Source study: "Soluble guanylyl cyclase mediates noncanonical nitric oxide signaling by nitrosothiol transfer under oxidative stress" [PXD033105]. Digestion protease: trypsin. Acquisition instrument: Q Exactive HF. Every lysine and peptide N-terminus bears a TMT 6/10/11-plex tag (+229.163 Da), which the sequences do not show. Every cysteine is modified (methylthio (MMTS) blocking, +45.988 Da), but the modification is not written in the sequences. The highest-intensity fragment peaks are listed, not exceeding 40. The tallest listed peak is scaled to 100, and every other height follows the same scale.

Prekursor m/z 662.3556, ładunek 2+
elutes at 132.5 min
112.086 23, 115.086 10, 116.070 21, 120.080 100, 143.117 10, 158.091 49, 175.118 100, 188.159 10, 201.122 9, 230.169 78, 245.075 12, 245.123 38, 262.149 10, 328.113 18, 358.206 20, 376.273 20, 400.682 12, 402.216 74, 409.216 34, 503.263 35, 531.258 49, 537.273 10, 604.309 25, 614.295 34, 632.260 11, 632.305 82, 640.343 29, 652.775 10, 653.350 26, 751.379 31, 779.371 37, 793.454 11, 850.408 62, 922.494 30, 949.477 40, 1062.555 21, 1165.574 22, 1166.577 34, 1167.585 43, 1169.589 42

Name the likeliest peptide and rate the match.
* GDETFAVLSR (confidence 0.99)

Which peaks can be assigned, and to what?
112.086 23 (R-NH3 immonium), 115.086 10 (n/a), 116.070 21 (n/a), 120.080 100 (F immonium), 143.117 10 (n/a), 158.091 49 (y(1)-NH3), 175.118 100 (y(1)), 188.159 10 (n/a), 201.122 9 (internal-LS), 230.169 78 (cleaved tag), 245.075 12 (internal-DE), 245.123 38 (y(2)-NH3), 262.149 10 (y(2)), 328.113 18 (n/a), 358.206 20 (y(3)-NH3), 376.273 20 (n/a), 400.682 12 (n/a), 402.216 74 (b(2)), 409.216 34 (n/a), 503.263 35 (a(3)), 531.258 49 (b(3)), 537.273 10 (n/a), 604.309 25 (a(4)), 614.295 34 (b(4)-H2O), 632.260 11 (n/a), 632.305 82 (b(4)), 640.343 29 (n/a), 652.775 10 (n/a), 653.350 26 (precursor-H2O++), 751.379 31 (a(5)), 779.371 37 (b(5)), 793.454 11 (y(7)), 850.408 62 (b(6)), 922.494 30 (y(8)), 949.477 40 (b(7)), 1062.555 21 (b(8)), 1165.574 22 (n/a), 1166.577 34 (n/a), 1167.585 43 (n/a), 1169.589 42 (n/a)

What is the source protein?
5'-nucleotidase domain-containing protein 2 (Nt5dc2, Q6Q0N3, Rattus norvegicus), residues 280 to 289; it is shared, with other genes numbering 2.